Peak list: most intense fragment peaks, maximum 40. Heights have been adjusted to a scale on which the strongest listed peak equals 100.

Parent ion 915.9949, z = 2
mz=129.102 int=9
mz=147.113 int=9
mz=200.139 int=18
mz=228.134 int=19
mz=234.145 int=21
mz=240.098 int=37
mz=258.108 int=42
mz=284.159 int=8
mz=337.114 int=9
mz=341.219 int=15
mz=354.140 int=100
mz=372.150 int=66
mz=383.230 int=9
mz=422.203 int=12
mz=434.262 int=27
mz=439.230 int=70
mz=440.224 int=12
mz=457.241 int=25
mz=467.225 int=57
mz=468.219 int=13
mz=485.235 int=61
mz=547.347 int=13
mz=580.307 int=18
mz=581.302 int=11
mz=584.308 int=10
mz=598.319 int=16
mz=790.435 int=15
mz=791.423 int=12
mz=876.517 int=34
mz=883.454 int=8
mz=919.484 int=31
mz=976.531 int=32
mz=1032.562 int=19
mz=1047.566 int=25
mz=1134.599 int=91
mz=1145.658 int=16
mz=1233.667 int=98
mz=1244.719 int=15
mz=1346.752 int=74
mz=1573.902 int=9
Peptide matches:
  EQNIIVSASVNEITVSK (confidence 0.99)
PTMs: none
Precursor error: +1.0 ppm
Matched intensity: 75%
From protein: Actin-interacting protein 1 (PSYICH_LOCUS10029, A0A9P0GHV1)
Position in protein: 413-429
Precursor neutral mass: 1829.975 Da
Order not fixed by the main ion series: E1-Q2, S9-V10, N11-E12, T14-V15
Fragment annotation: 129.102 y1-H2O; 147.113 y1; 200.139 NI-CO internal; 228.134 NI internal; 234.145 y2; 240.098 b2-H2O; 258.108 b2; 341.219 NII internal; 354.140 b3-H2O; 372.150 b3; 434.262 y4; 457.241 a4; 467.225 b4-H2O; 485.235 b4; 547.347 y5; 580.307 b5-H2O; 598.319 b5; 790.435 y7; 976.531 y9; 1047.566 y10; 1134.599 y11; 1233.667 y12; 1346.752 y13

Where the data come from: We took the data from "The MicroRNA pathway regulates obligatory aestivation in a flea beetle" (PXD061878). The sample originates from Psylliodes chrysocephalus. Sample conditions: material: whole body, adult females (pool of 4). The sample was digested using trypsin. The instrument was Q Exactive, and the fragmentation method was HCD.